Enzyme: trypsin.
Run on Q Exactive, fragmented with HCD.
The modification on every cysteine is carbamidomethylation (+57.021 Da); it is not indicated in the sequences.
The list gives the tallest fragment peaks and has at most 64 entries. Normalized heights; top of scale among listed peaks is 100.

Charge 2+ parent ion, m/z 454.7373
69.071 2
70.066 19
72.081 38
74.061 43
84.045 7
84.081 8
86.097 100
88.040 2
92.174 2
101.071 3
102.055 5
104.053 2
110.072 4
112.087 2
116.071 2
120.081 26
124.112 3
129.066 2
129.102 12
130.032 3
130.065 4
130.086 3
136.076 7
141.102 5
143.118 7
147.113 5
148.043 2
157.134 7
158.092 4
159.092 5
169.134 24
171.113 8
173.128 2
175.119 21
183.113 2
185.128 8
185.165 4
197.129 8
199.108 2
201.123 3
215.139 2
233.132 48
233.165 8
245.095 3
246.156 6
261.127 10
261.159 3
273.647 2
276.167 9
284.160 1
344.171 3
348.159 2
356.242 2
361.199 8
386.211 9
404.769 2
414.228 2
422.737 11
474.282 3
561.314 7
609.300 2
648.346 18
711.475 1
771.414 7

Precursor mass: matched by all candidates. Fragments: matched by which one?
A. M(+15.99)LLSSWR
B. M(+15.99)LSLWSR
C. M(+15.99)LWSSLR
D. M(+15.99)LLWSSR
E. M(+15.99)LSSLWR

Which one? E, M(+15.99)LSSLWR. Ion types: b and y; matched: 4 for A, 5 for B, 3 for C, 3 for D and 7 for E.

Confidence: very strong, 99%
Ions assigned: 175.119 [y1], 361.199 [y2], 474.282 [y3], 561.314 [y4], 648.346 [y5], 261.127 [b2], 348.159 [b3], 158.092 [y1-NH3], 344.171 [y2-NH3], 197.129 [b2-CH4SO], 284.160 [b3-CH4SO], 233.132 [a2], 422.737 [p-CH4SO++], 86.097 [immonium L/I], 104.053 [immonium M], 112.087 [immonium R-NH3], 159.092 [immonium W]